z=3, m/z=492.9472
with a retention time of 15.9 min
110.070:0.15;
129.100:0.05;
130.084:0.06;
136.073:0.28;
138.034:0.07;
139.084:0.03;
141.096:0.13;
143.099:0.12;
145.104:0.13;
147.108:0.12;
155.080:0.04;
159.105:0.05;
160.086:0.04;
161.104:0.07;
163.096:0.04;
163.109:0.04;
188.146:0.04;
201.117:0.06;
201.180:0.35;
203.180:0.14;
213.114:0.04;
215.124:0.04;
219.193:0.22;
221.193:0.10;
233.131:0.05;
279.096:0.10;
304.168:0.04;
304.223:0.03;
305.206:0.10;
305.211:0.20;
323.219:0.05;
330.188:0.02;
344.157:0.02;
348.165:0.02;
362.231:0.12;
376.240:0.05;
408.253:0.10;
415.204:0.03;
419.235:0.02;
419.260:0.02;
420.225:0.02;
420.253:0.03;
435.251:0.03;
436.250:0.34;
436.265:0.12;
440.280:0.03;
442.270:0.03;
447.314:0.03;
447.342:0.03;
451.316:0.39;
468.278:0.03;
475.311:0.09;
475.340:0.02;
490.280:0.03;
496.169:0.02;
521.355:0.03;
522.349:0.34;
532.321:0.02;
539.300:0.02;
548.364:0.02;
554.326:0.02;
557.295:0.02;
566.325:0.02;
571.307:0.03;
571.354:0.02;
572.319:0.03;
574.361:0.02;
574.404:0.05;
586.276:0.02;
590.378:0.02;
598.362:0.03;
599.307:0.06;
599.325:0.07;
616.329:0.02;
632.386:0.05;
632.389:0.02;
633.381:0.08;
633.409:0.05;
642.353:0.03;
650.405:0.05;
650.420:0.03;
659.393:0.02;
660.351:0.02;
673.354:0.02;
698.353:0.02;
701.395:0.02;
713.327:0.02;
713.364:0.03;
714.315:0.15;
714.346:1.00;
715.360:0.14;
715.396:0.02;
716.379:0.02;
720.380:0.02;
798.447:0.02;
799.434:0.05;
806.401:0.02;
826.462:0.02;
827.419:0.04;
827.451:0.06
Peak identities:
y1: 451.316
y2: 522.349
y3: 650.420
b1: 436.250
b2: 599.325
b3: 714.346
b4: 827.419
y3-NH3: 633.381
a1: 408.253
a4: 799.434
imm. Y: 136.073
whole tag: 305.211
Candidate peptides:
#1 (itraq8)-MYDIQAK(itraq8), 98%
Modified residues: an iTRAQ 8-plex tag on the N-terminus and an iTRAQ 8-plex tag on K7 | Elemental formula: C52[13C]14H109N15[15N]2O18S | Precursor error: -4.7 ppm | Intensity explained: 39% | Cleavages seen: 6 of 6 | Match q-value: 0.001

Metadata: organism=Arachis hypogaea. Peptides were produced with trypsin as the protease. Measured on TripleTOF 5600.